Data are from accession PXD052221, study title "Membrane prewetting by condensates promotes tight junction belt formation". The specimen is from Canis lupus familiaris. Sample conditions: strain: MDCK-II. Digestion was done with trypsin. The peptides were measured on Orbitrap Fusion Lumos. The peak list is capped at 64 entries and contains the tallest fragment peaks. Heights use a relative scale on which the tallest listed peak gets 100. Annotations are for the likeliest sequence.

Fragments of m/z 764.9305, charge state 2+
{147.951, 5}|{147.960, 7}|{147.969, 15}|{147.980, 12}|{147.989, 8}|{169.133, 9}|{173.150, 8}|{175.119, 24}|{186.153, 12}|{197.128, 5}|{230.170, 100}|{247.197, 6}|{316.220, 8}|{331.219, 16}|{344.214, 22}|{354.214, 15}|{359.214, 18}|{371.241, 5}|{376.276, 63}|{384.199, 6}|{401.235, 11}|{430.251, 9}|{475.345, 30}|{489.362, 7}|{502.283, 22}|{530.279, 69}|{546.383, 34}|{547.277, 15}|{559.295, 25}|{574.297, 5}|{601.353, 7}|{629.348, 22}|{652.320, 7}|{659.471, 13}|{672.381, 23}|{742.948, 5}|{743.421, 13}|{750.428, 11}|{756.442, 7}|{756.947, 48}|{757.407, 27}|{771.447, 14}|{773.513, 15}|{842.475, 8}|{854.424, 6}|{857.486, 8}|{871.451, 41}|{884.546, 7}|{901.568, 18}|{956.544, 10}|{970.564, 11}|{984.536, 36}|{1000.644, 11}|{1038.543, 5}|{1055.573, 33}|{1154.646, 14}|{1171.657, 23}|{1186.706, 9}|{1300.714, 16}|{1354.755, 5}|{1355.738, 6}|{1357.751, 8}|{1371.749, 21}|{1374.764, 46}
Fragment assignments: 175.119 (y(1)), 371.241 (y(3)), 857.486 (y(8)), 970.564 (y(9)), 359.214 (b(1)), 430.251 (b(2)), 559.295 (b(3)), 672.381 (b(4)), 771.447 (b(5)), 842.475 (b(6)), 1354.755 (b(11)), 354.214 (y(3)-17), 331.219 (a(1)), 230.170 (cleaved tag)
Likeliest peptide: [TMT6plex]-EAEIVAQTSPVR (99%)
PTMs: a TMT 6/10/11-plex tag on the N-terminus
Formula: C63[13C]4H114N17[15N]O22
Precursor error: +0.3 ppm
Neutral mass: 1527.846 Da